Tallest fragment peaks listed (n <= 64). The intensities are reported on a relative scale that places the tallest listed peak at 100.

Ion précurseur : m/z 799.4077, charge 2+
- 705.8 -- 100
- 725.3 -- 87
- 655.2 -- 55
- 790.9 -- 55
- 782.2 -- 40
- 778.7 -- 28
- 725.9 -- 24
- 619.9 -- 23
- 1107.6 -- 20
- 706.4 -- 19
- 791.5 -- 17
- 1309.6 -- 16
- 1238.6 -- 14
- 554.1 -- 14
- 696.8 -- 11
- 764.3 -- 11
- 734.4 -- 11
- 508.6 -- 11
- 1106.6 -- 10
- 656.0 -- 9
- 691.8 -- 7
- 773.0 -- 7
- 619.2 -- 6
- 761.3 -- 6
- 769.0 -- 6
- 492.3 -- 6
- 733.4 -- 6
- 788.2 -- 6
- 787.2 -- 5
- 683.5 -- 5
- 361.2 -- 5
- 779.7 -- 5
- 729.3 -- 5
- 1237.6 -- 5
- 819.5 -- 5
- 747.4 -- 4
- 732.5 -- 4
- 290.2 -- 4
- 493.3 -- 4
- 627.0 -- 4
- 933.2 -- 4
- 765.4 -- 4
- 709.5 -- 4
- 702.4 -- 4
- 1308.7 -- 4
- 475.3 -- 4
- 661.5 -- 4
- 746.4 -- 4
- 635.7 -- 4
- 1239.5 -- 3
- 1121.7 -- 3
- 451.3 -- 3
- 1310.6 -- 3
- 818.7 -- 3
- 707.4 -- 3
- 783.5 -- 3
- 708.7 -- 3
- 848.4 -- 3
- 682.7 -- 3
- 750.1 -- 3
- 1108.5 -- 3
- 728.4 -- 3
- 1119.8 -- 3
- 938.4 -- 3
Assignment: [TMTpro]-GLWADC[Carbamidomethyl]VMATGL
P(correct): 0.80
Neutral mass: 1596.801 Da
Fragment ions:
y3: 290.2
y4: 361.2
y5: 492.3
b2: 475.3
b3: 661.5
b4: 732.5
b7: 1106.6
b8: 1237.6
b9: 1308.7
y7-H2O: 733.4
y8-H2O: 848.4
a5: 819.5
p-H2O 2+: 790.9

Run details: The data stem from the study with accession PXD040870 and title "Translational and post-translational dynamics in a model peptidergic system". The sample under study is from Rattus norvegicus. Recorded for this sample: strain: Sprague Dawley; material: supraoptic nucleus (neuronal cell bodies); group: treatments mixed within TMT plex: control and 48 h water deprivation; fraction: 12. Protein digestion was performed with trypsin. Tandem mass spectra were obtained on Orbitrap Fusion Lumos by means of CID fragmentation. Fragment m/z values are accurate only to about 0.5.